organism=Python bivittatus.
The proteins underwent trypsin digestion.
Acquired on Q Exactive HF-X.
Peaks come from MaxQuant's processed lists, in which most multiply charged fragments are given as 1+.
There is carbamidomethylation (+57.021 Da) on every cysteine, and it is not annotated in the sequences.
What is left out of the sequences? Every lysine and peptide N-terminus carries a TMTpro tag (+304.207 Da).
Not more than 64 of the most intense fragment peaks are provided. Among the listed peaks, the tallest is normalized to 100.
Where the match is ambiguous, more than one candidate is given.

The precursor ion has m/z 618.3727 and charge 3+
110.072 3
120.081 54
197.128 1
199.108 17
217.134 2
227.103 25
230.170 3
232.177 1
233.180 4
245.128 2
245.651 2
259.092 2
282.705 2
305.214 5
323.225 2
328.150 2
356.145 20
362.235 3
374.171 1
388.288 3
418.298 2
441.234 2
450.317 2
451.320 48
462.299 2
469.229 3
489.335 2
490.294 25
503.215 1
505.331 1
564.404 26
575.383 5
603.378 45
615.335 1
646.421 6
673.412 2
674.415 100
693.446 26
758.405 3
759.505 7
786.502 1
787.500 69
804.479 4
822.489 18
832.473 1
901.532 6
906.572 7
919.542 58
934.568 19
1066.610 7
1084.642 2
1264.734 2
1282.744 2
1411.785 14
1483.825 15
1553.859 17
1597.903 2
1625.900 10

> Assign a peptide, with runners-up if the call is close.
GQLALFPEELK
Estimated confidence: 99%

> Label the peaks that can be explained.
ion	m/z
immonium F	120.081
int PE-CO	199.108
int FP-CO	217.134
int PE	227.103
int FP	245.128
int EE	259.092
y2^2	282.705
tag ion	305.214
int PEE	356.145
b1	362.235
int FPE	374.171
y1	451.320
a2	462.299
int PEEL	469.229
b2	490.294
int FPEE	503.215
y2	564.404
a3	575.383
b3	603.378
a4	646.421
y9-H2O^2	673.412
b4	674.415
y3	693.446
a5	759.505
b5	787.500
y4-H2O	804.479
y4	822.489
y5-H2O	901.532
a6	906.572
y5	919.542
b6	934.568
y6	1066.610

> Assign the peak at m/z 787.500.
That's b5 at m/z 787.500, in other words the first 5 residues (GQLAL), charge 1+.